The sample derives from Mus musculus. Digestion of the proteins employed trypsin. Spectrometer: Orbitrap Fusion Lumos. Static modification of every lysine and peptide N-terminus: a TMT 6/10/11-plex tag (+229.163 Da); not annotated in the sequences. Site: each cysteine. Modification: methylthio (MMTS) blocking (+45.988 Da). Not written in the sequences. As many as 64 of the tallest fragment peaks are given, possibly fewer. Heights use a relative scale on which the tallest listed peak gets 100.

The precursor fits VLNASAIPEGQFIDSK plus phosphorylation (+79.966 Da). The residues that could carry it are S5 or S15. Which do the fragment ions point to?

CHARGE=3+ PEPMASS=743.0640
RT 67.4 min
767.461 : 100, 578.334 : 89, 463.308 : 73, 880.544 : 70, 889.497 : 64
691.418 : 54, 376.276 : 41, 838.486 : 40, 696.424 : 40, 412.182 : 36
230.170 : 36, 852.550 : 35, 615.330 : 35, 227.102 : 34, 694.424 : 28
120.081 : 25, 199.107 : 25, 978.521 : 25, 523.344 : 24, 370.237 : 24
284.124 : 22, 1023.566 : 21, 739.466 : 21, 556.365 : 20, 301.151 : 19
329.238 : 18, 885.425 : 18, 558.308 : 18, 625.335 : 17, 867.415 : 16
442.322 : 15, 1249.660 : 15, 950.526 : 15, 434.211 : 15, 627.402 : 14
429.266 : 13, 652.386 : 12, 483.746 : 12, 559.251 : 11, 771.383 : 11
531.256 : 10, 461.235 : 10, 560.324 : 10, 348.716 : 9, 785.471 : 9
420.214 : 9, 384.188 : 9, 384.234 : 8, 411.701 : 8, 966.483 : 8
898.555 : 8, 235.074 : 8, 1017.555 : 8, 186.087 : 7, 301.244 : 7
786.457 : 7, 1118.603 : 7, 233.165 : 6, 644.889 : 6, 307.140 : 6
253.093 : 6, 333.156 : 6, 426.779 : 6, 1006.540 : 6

The ion evidence from y2+ at 463.308, y3+ at 578.334 and y4+ at 691.418 matches a modified S5 and not a modification on S15. VLNAS[Phospho]AIPEGQFIDSK, with S5 as the site.

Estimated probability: 0.99
Peak assignments:
b6-H3PO4+ 767.461
y3+ 578.334
y2+ 463.308
b7-H3PO4+ 880.544
y4+ 691.418
y1+ 376.276
y5+ 838.486
b5-H3PO4+ 696.424
internal PEGQ 412.182
tag ion 230.170
internal PE 227.102
Imm-F 120.081
internal PE-CO 199.107
b7+ 978.521
internal PEG 284.124
y7+ 1023.566
b3+ 556.365
b1+ 329.238
y9++ 625.335
b2+ 442.322
y9+ 1249.660
a7+ 950.526
b4+ 627.402
internal PEGQF 559.251
y3-H2O+ 560.324
internal NA 186.087
a1+ 301.244
internal GQF 333.156
y7-NH3+ 1006.540